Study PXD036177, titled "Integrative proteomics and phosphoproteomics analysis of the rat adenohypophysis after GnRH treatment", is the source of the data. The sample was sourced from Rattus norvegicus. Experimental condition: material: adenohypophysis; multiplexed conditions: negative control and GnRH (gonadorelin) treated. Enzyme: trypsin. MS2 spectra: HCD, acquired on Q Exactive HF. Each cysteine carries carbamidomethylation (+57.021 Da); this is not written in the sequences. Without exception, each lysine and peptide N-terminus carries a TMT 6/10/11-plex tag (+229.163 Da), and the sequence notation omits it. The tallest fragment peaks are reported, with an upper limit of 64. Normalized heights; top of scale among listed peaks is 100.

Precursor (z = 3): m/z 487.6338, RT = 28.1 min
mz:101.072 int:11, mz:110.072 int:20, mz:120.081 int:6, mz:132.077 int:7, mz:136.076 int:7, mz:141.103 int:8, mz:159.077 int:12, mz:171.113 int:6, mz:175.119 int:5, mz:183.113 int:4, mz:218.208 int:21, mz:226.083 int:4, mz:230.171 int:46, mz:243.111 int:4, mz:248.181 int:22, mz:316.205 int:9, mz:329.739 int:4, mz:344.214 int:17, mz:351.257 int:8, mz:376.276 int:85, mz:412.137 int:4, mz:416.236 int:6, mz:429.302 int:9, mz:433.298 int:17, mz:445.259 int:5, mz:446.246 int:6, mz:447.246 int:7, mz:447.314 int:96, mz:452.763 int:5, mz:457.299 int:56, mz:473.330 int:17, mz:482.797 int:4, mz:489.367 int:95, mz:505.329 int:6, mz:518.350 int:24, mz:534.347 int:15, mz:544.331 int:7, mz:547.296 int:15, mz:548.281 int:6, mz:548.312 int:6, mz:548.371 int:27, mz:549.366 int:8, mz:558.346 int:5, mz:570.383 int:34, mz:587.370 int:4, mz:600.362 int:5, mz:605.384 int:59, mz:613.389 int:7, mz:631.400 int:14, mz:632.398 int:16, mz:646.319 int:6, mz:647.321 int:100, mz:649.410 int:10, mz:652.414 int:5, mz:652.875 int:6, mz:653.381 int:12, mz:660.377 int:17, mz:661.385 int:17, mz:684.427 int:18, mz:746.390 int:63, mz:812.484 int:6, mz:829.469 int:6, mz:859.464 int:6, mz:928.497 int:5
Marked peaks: y1 +K = 376.28, y2 +A = 447.31, y4 +TT = 649.41, b1 +N = 344.21, b2 +L = 457.30, b3 +I = 570.38, b4 +N = 684.43, b5 +Q = 812.48, y4-18 = 631.40, y4-18^2 = 316.21, a2 = 429.30, imm(Q) = 101.07, tag ion = 230.17
Proposed sequence: NLINQTTAK [almost certain]
PTMs: only the fixed ones
Formula: C58[13C]8H115N15[15N]2O19
Calculated mass: 1459.8764 Da
Error: +2.2 ppm
Residues whose order the peaks leave open: none